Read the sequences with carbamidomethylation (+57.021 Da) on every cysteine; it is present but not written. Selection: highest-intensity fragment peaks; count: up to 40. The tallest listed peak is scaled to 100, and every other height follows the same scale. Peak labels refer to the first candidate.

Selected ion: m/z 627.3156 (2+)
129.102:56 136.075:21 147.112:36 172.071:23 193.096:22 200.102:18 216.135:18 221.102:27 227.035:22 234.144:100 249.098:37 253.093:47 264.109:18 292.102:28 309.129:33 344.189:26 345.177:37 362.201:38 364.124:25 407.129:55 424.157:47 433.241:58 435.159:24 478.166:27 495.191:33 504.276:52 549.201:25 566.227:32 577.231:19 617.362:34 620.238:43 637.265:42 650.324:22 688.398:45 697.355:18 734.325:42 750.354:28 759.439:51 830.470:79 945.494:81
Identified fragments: 234.144 -> y_2, 945.494 -> y_10, 830.470 -> y_9, 433.241 -> y_4, 129.102 -> y_1-H2O, 407.129 -> b_3-NH3, 504.276 -> y_5, 759.439 -> y_8, 253.093 -> int(HD), 424.157 -> b_3, 688.398 -> y_7, 620.238 -> b_6-NH3, 637.265 -> b_6, 362.201 -> y_3, 345.177 -> y_3-NH3, 147.112 -> y_1, 617.362 -> y_6, 495.191 -> b_4, 309.129 -> b_2, 566.227 -> b_5, 750.354 -> b_7, 292.102 -> b_2-NH3, 478.166 -> b_4-NH3, 344.189 -> y_3-H2O, 549.201 -> b_5-NH3, 172.071 -> b_1, 200.102 -> int(AQ), 216.135 -> y_2-H2O
Assignment: [+43.0058]-QHDAAALAAQSK
Match confidence: 85%
Mods: carbamylation on the N-terminus
Molecular formula: C51H84N18O19
Calculated monoisotopic mass: 1252.6160 Da
Precursor mass error: +0.5 ppm
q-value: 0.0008
Protein: Isoform 6 of Actin-binding LIM protein 1 (ABLIM1, O14639-6)
Position in protein: 498-509
Protein's organism: Homo sapiens
Neutral mass: 1252.617 Da

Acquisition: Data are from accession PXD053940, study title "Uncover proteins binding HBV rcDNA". The sample is from Homo sapiens. Host proteins taking part in repair of hepatitis B virus relaxed circular DNA into cccDNA were sought with an in vitro repair system. Streptavidin beads carrying biotinylated HBV rcDNA, or beads without rcDNA as control, were incubated with HepG2-NTCP-K7 cell extract, and the bound proteins were identified by mass spectrometry. Biotinylated HBV rcDNA on streptavidin magnetic beads incubated 5 min with HepG2-NTCP-K7 extract; washed, proteins eluted in 8 M urea, digested; LC-MS/MS on Orbitrap Exploris 480. The sample: strain: HepG2-NTCP-K7; material: cell extract; time: 5 min; extract: streptavidin bead pull-down, urea elution. The sample was digested using trypsin. MS2 spectra: HCD, acquired on Orbitrap Exploris 480.